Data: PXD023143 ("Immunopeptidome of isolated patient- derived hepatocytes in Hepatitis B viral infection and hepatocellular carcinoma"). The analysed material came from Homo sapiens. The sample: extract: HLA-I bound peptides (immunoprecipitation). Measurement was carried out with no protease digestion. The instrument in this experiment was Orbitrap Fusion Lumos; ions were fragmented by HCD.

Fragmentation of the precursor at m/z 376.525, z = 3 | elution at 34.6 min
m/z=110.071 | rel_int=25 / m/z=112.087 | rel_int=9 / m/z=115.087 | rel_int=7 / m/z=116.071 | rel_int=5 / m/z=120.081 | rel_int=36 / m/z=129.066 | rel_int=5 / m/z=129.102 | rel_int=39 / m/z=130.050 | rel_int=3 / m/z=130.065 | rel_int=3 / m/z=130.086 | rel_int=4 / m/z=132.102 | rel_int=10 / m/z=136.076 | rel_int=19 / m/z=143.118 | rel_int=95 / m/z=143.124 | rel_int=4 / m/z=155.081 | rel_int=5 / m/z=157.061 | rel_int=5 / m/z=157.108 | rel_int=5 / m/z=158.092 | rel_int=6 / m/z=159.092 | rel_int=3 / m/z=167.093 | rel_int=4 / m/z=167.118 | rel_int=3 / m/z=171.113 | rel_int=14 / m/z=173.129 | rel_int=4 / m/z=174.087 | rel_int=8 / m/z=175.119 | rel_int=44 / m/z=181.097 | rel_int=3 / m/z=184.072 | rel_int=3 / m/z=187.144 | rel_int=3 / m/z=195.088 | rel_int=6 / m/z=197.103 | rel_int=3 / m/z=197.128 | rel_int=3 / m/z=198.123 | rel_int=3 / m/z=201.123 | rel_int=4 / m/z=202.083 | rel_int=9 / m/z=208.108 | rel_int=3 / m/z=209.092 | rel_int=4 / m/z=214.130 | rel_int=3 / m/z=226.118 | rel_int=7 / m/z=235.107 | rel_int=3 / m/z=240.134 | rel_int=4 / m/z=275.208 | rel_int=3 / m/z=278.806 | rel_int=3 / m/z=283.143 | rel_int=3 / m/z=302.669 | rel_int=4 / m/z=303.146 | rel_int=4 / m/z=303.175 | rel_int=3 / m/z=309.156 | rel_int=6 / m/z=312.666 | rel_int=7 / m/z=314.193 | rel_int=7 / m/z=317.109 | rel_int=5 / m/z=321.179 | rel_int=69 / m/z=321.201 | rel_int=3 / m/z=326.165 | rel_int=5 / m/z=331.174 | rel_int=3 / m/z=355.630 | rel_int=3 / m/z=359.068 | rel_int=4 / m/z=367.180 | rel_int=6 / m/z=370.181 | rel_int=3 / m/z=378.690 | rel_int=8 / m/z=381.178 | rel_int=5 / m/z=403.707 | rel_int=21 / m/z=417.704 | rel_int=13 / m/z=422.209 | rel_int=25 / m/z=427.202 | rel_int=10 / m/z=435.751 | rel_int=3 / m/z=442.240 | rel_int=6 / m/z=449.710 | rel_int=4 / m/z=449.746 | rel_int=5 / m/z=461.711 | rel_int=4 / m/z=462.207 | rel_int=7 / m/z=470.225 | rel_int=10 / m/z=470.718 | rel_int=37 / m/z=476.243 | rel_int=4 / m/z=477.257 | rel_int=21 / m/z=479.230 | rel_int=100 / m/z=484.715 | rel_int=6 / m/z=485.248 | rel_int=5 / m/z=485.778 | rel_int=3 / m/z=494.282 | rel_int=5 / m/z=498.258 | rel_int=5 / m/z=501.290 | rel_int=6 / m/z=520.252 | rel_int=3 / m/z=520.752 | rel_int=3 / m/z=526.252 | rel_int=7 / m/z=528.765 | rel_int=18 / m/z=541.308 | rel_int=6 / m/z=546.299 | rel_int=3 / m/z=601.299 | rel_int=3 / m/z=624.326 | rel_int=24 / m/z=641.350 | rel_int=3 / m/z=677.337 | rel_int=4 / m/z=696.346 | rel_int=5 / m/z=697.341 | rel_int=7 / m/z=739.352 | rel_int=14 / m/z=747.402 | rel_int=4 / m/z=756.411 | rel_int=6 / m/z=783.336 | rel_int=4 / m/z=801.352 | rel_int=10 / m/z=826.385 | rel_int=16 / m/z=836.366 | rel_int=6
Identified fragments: 175.119 [y1] | 494.282 [y3] | 641.350 [y4] | 321.179 [y4++] | 378.690 [y5++] | 422.209 [y6++] | 479.230 [y7++] | 528.765 [y8++] | 171.113 [b2] | 157.108 [y1-H2O] | 158.092 [y1-NH3] | 314.193 [y2-NH3] | 477.257 [y3-NH3] | 624.326 [y4-NH3] | 312.666 [y4-NH3++] | 739.352 [y5-NH3] | 370.181 [y5-NH3++] | 826.385 [y6-NH3] | 470.225 [y7-H2O++] | 470.718 [y7-NH3++] | 520.252 [y8-NH3++] | 143.118 [a2] | 174.087 [NS-CO internal] | 184.072 [NS-H2O internal] | 202.083 [NS internal] | 317.109 [NSD internal] | 112.087 [imm. R-NH3] | 120.081 [imm. F] | 136.076 [imm. Y] | 520.752 [y8-NH3++ 13C]
Peptide candidates:
1. AVNSDFYRR | 99%
Mods: none
Intensity explained: 61%
Backbone bonds with an ion: 7 of 8
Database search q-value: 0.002
Source protein: PIH1 domain-containing protein 1 (PIH1D1, Q9NWS0)
Organism: Homo sapiens
Neutral mass: 1126.553 Da